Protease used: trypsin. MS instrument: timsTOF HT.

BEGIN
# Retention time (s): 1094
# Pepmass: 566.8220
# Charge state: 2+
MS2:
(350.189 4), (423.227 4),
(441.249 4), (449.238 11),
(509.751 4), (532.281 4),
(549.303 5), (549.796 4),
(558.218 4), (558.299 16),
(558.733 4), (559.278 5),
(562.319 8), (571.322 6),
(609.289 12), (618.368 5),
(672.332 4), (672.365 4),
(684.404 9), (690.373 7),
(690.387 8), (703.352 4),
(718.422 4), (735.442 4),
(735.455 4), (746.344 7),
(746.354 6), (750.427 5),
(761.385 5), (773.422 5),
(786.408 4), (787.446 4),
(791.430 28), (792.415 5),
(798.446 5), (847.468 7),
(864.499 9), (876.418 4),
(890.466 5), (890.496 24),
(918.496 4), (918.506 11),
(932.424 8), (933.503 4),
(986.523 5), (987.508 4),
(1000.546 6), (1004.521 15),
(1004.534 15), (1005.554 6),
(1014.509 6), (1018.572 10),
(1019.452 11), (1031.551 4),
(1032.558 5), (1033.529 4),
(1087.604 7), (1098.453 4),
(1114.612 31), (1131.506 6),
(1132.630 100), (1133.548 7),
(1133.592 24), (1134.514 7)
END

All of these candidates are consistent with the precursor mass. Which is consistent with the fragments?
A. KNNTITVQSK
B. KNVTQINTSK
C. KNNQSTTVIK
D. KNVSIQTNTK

Option B: KNVTQINTSK.

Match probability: 99%
Labelled peaks: 1132.630 [p] | 791.430 [y7] | 890.496 [y8] | 558.299 [p-NH3++] | 1004.534 [y9] | 449.238 [y4] | 684.404 [b6] | 562.319 [y5] | 690.373 [y6] | 571.322 [b5] | 773.422 [y7-H2O] | 798.446 [b7] | 986.523 [b9] | 672.365 [y6-H2O] | 987.508 [y9-NH3] | 441.249 [b8-H2O++]